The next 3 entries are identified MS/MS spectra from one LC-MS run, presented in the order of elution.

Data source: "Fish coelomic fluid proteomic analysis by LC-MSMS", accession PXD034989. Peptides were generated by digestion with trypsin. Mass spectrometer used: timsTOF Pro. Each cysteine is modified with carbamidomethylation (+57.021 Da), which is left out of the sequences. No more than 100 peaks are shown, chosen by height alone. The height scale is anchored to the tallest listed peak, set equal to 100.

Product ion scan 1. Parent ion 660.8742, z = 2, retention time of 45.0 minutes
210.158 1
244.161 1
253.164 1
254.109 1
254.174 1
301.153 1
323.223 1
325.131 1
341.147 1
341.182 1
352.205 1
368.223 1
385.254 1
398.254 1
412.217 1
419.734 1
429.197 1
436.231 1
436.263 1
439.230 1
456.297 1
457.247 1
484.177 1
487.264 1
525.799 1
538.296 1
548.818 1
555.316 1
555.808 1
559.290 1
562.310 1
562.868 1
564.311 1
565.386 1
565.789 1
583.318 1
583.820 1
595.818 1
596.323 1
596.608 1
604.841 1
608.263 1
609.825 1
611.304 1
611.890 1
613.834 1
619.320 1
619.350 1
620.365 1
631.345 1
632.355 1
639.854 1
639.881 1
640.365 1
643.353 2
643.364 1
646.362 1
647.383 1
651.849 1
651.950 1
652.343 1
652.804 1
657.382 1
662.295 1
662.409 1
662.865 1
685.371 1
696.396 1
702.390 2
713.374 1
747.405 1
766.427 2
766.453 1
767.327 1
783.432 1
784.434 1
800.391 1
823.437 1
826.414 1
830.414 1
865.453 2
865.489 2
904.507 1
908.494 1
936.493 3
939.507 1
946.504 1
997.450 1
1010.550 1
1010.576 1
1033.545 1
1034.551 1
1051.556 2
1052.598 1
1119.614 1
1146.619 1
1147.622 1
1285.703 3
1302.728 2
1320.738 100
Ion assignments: 253.164 [b2-NH3] | 368.223 [y3-NH3] | 385.254 [y3] | 439.230 [b4-NH3] | 456.297 [y4] | 538.296 [b5-NH3] | 555.316 [b5] | 595.818 [y10-NH3 2+] | 619.350 [y5] | 685.371 [b6-NH3] | 702.390 [b6] | 766.427 [y6] | 865.453 [b7] | 865.489 [y7] | 908.494 [a8] | 936.493 [b8] | 1033.545 [b9] | 1034.551 [b9 M+1] | 1051.556 [y9] | 1146.619 [b10] | 1147.622 [b10 M+1] | 1320.738 [precursor]
Peptide call: LRGEVFYAPIR (very likely, 90%)

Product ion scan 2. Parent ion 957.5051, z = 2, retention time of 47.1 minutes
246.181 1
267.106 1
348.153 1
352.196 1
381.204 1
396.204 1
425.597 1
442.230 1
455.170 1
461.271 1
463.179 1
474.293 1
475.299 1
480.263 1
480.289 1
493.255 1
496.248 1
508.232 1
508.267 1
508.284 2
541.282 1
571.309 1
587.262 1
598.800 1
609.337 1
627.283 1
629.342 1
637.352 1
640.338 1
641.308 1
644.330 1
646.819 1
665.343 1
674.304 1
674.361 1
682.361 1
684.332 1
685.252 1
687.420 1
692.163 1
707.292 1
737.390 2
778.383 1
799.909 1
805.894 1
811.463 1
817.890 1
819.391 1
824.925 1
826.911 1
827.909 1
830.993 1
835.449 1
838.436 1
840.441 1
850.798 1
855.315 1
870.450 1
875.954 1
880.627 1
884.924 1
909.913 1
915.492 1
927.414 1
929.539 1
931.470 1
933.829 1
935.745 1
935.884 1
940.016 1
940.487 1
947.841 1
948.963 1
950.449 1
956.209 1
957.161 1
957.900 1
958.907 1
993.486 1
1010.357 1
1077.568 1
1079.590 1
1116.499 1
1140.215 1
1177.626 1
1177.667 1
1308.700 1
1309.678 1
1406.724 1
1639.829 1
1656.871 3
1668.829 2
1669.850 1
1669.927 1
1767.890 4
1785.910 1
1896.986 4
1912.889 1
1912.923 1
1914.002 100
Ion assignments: 246.181 [y2] | 474.293 [y4] | 480.289 [a4] | 493.255 [b8 2+] | 508.284 [b4] | 541.282 [b9-H2O 2+] | 571.309 [y5-NH3] | 609.337 [b5] | 644.330 [y11-H2O 2+] | 737.390 [b6] | 778.383 [b13 2+] | 838.436 [b7] | 875.954 [b15-NH3 2+] | 1177.626 [y10] | 1406.724 [y12] | 1639.829 [y14-NH3] | 1656.871 [y14] | 1668.829 [b14] | 1767.890 [b15] | 1785.910 [y15] | 1914.002 [precursor]
Peptide call: KEHITQTFNNINDLVK (very likely, 90%)

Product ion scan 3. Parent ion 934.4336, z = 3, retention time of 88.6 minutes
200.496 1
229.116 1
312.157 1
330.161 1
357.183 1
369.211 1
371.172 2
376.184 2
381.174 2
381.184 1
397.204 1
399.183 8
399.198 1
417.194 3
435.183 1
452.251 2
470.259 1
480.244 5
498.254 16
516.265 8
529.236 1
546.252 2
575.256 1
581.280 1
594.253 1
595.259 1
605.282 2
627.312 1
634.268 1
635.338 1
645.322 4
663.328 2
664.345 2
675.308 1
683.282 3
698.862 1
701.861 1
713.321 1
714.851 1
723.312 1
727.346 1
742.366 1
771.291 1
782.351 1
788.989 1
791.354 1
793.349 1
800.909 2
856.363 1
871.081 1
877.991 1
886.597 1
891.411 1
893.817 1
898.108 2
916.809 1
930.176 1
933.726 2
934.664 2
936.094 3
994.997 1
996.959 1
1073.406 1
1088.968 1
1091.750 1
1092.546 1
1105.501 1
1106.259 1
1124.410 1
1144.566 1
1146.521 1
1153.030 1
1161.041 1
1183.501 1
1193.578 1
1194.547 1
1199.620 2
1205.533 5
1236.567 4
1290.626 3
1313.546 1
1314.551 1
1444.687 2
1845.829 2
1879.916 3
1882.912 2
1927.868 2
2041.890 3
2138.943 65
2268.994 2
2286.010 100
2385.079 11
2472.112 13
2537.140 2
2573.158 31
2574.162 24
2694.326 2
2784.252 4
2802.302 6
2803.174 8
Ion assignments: 229.116 [b2] | 312.157 [b3-H2O] | 371.172 [y5 2+] | 399.183 [b4-H2O] | 417.194 [b4] | 498.254 [b5-H2O] | 516.265 [b5] | 635.338 [a6] | 645.322 [b6-H2O] | 663.328 [b6] | 713.321 [internal-PDSYIH] | 782.351 [y13 2+] | 856.363 [y6] | 891.411 [y23 3+] | 1236.567 [y21 2+] | 1313.546 [y11] | 1314.551 [y11 M+1] | 2041.890 [y17] | 2138.943 [y18] | 2268.994 [y19-NH3] | 2286.010 [y19] | 2385.079 [y20] | 2472.112 [y21] | 2573.158 [y22] | 2574.162 [y22 M+1]
Peptide call: EVTSVFPDSYIHLGGDEVDFTCWK (very likely, 90%)